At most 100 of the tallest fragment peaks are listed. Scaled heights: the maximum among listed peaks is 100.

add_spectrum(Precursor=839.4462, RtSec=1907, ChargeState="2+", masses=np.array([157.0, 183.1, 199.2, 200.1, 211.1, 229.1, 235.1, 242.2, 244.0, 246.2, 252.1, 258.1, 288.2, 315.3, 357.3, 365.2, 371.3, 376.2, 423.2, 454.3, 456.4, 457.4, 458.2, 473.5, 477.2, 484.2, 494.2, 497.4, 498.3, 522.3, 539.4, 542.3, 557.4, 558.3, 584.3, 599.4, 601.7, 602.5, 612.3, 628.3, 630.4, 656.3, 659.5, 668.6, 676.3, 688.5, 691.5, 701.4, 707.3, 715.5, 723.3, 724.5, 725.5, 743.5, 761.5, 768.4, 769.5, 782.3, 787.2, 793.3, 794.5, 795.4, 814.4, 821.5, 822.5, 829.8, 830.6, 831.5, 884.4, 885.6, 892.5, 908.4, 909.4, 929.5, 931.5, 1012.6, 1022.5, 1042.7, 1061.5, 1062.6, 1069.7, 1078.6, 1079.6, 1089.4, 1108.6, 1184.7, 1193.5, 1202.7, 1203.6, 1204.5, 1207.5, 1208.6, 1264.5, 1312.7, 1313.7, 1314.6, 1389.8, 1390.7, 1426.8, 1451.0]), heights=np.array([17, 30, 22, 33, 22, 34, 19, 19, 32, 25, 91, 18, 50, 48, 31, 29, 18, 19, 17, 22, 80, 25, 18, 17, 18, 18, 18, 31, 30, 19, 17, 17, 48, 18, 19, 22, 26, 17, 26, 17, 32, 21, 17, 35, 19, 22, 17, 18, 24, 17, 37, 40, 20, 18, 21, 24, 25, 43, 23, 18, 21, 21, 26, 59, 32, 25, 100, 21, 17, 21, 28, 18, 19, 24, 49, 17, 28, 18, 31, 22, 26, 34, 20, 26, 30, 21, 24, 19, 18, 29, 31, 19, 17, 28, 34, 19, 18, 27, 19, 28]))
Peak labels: {"235.1": "b(2)-NH3", "246.2": "y(2)", "252.1": "b(2)", "365.2": "b(3)", "456.4": "y(4)", "457.4": "y(4) isotope", "477.2": "b(4)-NH3", "494.2": "b(4)", "539.4": "y(5)-H2O", "557.4": "y(5)", "558.3": "y(5) isotope", "656.3": "y(6)", "769.5": "y(7)", "782.3": "y(14)++", "794.5": "b(7)", "830.6": "p-H2O++", "884.4": "y(8)", "909.4": "b(8)", "1012.6": "y(9)", "1022.5": "b(9)", "1069.7": "y(10)", "1184.7": "y(11)", "1204.5": "b(11)-H2O", "1313.7": "y(12)", "1314.6": "y(12) isotope", "1426.8": "y(13)"}
Suggested sequence: NHIEN(deam)GQDIVTPLVK (prob. 95%)
PTMs: deamidation on N5; Calculated monoisotopic mass: 1676.8733 Da; Matched intensity: 31%; Backbone bonds with an ion: 12 of 14; Residues the ladder does not order: P12-L13, V14-K15

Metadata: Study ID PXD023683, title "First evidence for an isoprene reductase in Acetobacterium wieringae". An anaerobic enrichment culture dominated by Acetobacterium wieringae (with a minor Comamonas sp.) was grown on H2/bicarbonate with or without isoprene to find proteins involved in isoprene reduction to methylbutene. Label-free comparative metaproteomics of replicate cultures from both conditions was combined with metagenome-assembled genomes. Conditions of this sample: organism: enrichment culture (Acetobacterium wieringae and Comamonas sp.); material: cells; medium: H2/bicarbonate minimal medium; treatment: no isoprene; time: 10 days. Proteins were proteolysed with trypsin. The mass spectrometer used was Orbitrap Fusion Lumos, with HCD as the fragmentation method. Fragment tolerance: 0.5 m/z.